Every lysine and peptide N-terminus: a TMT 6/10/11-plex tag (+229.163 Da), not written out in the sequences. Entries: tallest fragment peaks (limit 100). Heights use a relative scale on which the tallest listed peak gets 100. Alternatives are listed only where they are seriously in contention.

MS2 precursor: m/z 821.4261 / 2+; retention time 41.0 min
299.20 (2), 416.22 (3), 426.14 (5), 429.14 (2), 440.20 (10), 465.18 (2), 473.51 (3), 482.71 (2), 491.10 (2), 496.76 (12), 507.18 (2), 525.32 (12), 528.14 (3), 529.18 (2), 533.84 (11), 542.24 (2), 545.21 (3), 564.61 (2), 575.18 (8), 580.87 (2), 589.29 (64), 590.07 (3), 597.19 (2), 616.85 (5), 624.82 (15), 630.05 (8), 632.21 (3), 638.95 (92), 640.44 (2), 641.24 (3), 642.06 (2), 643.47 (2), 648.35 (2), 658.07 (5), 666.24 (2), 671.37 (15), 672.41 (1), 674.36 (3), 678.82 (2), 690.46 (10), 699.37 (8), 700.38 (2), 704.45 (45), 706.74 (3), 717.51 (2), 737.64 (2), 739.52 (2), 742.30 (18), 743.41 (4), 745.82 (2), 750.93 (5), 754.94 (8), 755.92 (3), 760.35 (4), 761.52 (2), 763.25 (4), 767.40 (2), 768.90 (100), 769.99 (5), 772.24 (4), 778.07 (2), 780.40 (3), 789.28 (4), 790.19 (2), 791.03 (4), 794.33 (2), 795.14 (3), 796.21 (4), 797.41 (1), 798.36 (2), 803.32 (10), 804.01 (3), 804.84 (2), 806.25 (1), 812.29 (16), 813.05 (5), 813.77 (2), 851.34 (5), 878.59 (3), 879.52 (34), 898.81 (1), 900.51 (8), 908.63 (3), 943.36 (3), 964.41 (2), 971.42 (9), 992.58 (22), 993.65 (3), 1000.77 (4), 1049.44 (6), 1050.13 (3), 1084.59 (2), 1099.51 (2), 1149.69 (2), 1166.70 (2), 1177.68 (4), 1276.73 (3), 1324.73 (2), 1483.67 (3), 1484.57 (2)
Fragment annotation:
465.18	y_4
900.51	y_8
971.42	y_9
429.14	b_2
671.37	b_4
742.30	b_5
879.52	b_6
440.20	b_6^2
992.58	b_7
496.76	b_7^2
1049.44	b_8
1177.68	b_9
589.29	b_9^2
1276.73	b_10
638.95	b_10^2
704.45	b_11^2
768.90	b_12^2
575.18	y_5-18
632.21	y_6-18
525.32	b_3-17
812.29	prec-18^2
672.41	b_4+i
743.41	b_5+i
993.65	b_7+i
Hits:
1. AQLEAHLGQVMES: 99%
Modified residues: only the fixed ones | Formula: C67[13C]4H117N18[15N]O23S | Theoretical neutral mass: 1640.8395 Da | Error: -1.1 ppm | Matched intensity: 66% | Species: Homo sapiens | Precursor neutral mass: 1640.838 Da | Specificity: one end was not made by the enzyme | Stretches of unproven order: A1-Q2, L3-E4

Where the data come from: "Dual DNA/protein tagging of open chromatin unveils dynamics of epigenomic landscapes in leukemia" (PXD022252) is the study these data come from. Sample species: Homo sapiens. Biotin-labelled nuclear lysates enriched on streptavidin beads, on-bead LysC/trypsin digestion, TMT labelling, pooling, basic reversed-phase fractionation into 24 fractions; nanoLC on Accucore C18, Orbitrap Fusion with SPS-MS3 TMT quantification. Recorded for this sample: material: nuclear lysate; extract: streptavidin enrichment of biotin-tagged chromatin proteins. Digestion: trypsin. The peptide ions were fragmented by CID; the mass spectrometer was LTQ Orbitrap. Fragments were measured at unit resolution, so match them within 0.5 m/z.